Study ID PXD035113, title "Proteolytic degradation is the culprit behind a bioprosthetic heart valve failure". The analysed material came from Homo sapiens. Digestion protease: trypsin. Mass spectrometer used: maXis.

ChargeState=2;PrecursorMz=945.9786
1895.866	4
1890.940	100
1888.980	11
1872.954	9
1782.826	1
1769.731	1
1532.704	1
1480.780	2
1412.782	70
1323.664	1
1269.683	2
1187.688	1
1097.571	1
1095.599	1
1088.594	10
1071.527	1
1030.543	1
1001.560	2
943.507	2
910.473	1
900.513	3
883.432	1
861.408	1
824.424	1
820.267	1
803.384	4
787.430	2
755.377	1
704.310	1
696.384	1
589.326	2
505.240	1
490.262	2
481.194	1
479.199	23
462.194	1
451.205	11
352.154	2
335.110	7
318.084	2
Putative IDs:
1. [Carbamidomethyl]-VFSNGADLSGVTEEAPLK, probability 35%
Assignments:
precursor	1890.94
y9	943.51
y10	1030.54
b4	505.24
b8	861.41